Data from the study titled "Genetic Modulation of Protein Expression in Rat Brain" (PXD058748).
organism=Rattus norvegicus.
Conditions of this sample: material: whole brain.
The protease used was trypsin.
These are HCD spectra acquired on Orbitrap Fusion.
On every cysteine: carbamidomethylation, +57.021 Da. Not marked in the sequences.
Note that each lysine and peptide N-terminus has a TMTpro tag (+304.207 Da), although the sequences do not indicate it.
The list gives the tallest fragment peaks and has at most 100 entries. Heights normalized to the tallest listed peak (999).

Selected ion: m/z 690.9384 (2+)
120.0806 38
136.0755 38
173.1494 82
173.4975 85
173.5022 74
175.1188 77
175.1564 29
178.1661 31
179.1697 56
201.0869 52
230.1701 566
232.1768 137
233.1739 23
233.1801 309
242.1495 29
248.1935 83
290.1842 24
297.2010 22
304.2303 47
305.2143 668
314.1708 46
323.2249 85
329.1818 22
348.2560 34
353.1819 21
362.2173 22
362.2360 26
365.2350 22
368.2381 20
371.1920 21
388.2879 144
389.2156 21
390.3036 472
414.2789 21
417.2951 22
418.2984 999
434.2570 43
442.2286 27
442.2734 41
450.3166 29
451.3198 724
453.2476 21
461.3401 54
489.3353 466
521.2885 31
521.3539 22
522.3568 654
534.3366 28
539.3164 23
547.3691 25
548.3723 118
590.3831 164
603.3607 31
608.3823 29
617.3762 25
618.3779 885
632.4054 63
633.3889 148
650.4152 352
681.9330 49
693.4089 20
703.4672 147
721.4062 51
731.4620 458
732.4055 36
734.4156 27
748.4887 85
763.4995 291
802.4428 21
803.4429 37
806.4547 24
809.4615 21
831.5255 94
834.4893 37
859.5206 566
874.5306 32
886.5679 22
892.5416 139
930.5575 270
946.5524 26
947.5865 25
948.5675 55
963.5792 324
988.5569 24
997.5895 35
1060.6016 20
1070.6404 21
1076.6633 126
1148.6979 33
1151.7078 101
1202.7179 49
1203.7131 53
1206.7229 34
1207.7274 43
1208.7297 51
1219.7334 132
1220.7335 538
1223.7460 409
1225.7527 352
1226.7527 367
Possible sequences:
1. LAELQAK (almost certain, 99%)
Modified residues: only the fixed ones
Calculated monoisotopic mass: 1379.8633 Da
Backbone bonds with an ion: 6 of 6
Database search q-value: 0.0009
Neutral mass: 1379.862 Da
Annotation:
AE internal 201.0869
LQ internal 242.1495
intact tag 305.2143
AEL internal 314.1708
ELQ-18 internal 353.1819
ELQ internal 371.1920
a1 390.3036
b1 418.2984
AELQ internal 442.2286
y1 451.3198
a2 461.3401
b2 489.3353
y2 522.3568
a3 590.3831
b3 618.3779
y3-18 632.4054
y3-17 633.3889
y3 650.4152
parent-18(2+) 681.9330
a4 703.4672
b4 731.4620
y4 763.4995
a5 831.5255
b5 859.5206
y5-18 874.5306
y5 892.5416
b6 930.5575
y6-17 946.5524
y6 963.5792